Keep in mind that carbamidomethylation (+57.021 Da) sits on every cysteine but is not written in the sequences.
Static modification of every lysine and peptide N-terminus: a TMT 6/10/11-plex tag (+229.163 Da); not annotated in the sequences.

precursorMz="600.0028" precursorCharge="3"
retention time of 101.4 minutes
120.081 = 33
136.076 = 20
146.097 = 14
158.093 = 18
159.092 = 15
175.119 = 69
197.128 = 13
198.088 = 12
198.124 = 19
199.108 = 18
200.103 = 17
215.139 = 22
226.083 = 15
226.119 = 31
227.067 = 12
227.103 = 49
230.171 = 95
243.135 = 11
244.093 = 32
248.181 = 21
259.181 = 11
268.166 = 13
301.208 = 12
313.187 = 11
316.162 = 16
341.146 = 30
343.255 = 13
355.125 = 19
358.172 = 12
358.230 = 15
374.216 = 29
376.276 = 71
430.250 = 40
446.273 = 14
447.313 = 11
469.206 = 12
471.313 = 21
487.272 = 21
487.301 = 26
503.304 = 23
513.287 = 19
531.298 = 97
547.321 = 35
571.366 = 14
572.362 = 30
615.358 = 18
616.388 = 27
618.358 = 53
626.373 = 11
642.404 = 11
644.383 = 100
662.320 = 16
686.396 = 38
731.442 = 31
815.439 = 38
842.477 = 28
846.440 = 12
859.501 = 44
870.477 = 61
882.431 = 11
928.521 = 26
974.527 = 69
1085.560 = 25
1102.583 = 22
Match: AETLPEIEAQLAQR (confident, 99%)
Modifications: only the fixed ones
Molecular formula: C75[13C]4H133N20[15N]O26
Precursor error: +1.7 ppm
Intensity explained: 44%
Protein match: Liprin-alpha-3 (Ppfia3, P60469)
Position in protein: 368-381
Residues the ladder does not order: P5-E6, A12-Q13
Identified fragments:
y1 175.119
y3 374.216
y4 487.301
y5 615.358
y6 686.396
y7 815.439
y8 928.521
b1 301.208
b2 430.250
b3 531.298
b4 644.383
b6 870.477
y1-NH3 158.093
b3-H2O 513.287
b4-H2O 626.373
a3 503.304
a4 616.388
a6 842.477
AQL internal 313.187
whole tag 230.171

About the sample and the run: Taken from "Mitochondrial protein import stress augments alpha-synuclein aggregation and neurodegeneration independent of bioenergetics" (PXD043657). Species sampled: Mus musculus. Sample details: material: spinal cord, Triton X-100 insoluble fraction; extract: 0.5% Triton X-100 insoluble fraction. Protease: trypsin. Source instrument: Orbitrap Fusion Lumos.